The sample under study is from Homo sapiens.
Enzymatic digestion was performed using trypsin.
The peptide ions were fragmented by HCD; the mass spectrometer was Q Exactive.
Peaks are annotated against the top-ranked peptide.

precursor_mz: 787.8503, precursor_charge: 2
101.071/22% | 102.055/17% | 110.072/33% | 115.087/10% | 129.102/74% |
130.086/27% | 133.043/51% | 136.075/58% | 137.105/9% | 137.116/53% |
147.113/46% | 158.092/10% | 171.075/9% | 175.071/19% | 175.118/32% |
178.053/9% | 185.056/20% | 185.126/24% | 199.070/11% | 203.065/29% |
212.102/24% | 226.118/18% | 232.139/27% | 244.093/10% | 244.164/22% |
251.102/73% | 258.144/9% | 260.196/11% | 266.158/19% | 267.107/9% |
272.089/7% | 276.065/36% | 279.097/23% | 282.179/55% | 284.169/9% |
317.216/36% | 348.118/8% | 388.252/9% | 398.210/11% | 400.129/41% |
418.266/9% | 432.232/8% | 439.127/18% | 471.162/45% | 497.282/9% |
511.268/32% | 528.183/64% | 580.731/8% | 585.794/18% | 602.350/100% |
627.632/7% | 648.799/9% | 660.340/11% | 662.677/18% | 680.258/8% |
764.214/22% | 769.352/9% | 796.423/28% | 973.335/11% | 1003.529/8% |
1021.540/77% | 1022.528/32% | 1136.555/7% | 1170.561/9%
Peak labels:
- 147.113: y1
- 260.196: y2
- 317.216: y3
- 418.266: y4
- 602.350: y6
- 796.423: y8
- 1021.540: y10
- 511.268: y10++
- 1136.555: y11
- 648.799: y12++
- 279.097: b2
- 439.127: b3
- 973.335: b8
- 129.102: y1-H2O
- 130.086: y1-NH3
- 1003.529: y10-H2O
- 251.102: a2
- 101.071: immonium Q
- 110.072: immonium H
- 133.043: immonium C(cam)
- 136.075: immonium Y
Candidate sequences:
1. N[Deamidated]YC[Carbamidomethyl]DPQGHPSTGLK	confident, 98%
PTMs: deamidation on N1 and carbamidomethylation on C3; Molecular formula: C66H99N19O24S; Intensity explained: 47%; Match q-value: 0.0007; From protein: Nibrin (NBN, O60934); Protein positions: 321-334; Observed mass: 1573.686 Da; Residues whose order the peaks leave open: N1-Y2, P5-Q6, G7-H8, P9-S10